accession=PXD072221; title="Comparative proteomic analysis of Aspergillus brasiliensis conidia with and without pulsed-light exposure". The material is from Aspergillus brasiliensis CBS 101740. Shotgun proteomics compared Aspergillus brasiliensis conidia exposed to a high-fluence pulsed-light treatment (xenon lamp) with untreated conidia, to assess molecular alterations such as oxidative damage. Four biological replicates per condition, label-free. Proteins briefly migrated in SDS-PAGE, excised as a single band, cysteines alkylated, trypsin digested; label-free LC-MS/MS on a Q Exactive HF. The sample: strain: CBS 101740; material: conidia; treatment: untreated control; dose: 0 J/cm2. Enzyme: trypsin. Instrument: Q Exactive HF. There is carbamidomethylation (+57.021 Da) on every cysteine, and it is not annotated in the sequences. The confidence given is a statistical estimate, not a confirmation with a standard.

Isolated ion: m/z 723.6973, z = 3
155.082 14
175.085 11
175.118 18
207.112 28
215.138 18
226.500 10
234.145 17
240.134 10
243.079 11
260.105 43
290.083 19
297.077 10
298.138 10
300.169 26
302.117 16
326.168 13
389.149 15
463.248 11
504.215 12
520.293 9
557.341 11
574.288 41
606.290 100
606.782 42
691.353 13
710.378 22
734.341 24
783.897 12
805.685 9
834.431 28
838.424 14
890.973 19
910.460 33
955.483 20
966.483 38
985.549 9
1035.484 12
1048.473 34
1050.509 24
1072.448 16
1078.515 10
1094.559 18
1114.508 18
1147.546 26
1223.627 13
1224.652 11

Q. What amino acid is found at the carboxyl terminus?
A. Lysine (K).

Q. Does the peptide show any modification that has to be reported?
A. No modifications to list.

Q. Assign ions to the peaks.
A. 234.145: y2 +SK, 463.248: y4 +TQ, 691.353: y6 +DI, 838.424: y7 +F, 966.483: y9 +GA, 1094.559: y10 +K, 1223.627: y11 +E, 783.897: y14^2+ +LTE, 834.431: y15^2+ +T, 890.973: y16^2+ +I, 955.483: y17^2+ +E, 1035.484: y18^2+ +C, 260.105: b2 +VC, 389.149: b3 +E

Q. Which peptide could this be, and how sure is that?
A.
1. VCEITLTEEKGAFDITQSK (0.99)

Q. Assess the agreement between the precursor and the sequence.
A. theoretical_mz=723.6963; error=+1.4 ppm.